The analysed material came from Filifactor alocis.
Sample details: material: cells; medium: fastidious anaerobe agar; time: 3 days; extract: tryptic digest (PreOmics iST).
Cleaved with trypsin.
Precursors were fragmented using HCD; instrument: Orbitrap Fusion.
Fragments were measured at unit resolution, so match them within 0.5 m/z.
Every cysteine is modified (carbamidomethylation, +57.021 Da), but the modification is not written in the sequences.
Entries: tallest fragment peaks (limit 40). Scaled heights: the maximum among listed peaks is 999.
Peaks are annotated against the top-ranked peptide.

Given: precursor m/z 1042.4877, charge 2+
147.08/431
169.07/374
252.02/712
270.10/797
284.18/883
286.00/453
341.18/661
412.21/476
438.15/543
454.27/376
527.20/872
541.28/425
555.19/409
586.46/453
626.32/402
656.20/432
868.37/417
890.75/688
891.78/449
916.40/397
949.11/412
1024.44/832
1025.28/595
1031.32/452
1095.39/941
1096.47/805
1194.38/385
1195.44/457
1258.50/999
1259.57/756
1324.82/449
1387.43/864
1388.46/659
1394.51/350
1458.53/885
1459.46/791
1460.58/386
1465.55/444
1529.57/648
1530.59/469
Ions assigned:
y1 147.08
b3 286.00
b5 454.27
a6 527.20
b6 555.19
b7 626.32
y7 1024.44
y7 13C 1025.28
y8 1095.39
y8 13C 1096.47
y9 1258.50
y9 13C 1259.57
y10 1387.43
y10 13C 1388.46
y11 1458.53
y11 13C 1459.46
y12 1529.57
y12 13C 1530.59
Call: AVDPATAAEYAYQM[Oxidation]YYLK
Posterior probability: 99%
Chemical formula: C96H138N20O30S; Error: +0.0 ppm; Matched intensity: 52%; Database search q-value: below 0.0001; Protein: ABC transporter, substrate-binding protein, family 5 (HMPREF0389_00804, D6GQ29); Protein's organism: Filifactor alocis; Measured neutral mass: 2082.961 Da; Order not fixed by the main ion series: A1-D3, P4-A5, Y12-L17